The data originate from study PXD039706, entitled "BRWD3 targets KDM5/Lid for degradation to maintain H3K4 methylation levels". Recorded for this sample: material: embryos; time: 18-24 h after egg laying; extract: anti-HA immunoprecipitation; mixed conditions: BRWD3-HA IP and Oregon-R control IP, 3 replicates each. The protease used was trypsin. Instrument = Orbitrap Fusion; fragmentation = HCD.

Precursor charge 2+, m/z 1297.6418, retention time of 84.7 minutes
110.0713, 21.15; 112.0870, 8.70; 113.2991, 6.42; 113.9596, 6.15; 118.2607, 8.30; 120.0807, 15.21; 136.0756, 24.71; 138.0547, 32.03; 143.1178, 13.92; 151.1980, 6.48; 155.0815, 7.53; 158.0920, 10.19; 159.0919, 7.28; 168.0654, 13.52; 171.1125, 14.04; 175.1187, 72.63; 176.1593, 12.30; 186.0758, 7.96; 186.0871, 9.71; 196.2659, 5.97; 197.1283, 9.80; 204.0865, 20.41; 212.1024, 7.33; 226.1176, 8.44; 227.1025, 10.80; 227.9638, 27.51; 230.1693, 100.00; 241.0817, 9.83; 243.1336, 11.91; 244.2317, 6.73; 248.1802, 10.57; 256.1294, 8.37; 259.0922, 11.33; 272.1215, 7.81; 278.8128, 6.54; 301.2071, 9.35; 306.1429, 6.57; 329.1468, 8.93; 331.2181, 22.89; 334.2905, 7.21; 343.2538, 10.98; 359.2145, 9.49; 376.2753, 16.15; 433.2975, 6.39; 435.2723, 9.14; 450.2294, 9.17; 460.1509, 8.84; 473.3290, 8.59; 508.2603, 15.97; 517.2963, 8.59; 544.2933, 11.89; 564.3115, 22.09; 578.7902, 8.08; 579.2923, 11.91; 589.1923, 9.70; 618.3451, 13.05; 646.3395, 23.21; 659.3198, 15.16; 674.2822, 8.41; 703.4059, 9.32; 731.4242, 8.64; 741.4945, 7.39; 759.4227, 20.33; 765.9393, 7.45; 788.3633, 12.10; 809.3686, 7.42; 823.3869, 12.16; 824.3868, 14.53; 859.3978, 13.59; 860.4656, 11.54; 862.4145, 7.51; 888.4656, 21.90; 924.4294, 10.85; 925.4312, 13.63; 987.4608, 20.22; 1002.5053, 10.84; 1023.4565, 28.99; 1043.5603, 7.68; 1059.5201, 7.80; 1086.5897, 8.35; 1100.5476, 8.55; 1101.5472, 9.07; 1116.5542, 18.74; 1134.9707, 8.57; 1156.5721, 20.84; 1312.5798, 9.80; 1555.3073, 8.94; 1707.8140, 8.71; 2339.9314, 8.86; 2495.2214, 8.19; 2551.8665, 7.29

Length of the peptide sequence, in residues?
Residue count: 19.

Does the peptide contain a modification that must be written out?
Yes, as follows: a TMT 6/10/11-plex tag on the N-terminus and carbamidomethylation on C14.

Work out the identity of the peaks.
m/z 175.1187: y1+ +R
m/z 435.2723: y3+ +IF
m/z 564.3115: y4+ +E
m/z 1023.4565: y8+
m/z 331.2181: b1+ +[TMT6plex]-T
m/z 517.2963: b2+ +W
m/z 646.3395: b3+ +E
m/z 759.4227: b4+ +L
m/z 888.4656: b5+ +E
m/z 1002.5053: b6+ +N
m/z 1116.5542: b7+ +N
m/z 158.0920: y1-NH3+
m/z 618.3451: a3+
m/z 731.4242: a4+
m/z 860.4656: a5+
m/z 460.1509: internal-PSC[Carbamidomethyl]D
m/z 589.1923: internal-PSC[Carbamidomethyl]DE
m/z 112.0870: R-NH3 immonium
m/z 120.0807: F immonium
m/z 159.0919: W immonium
m/z 230.1693: intact tag

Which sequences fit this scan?
[TMT6plex]-TWELENNIQTLPSC[Carbamidomethyl]DEIFR, probability 99%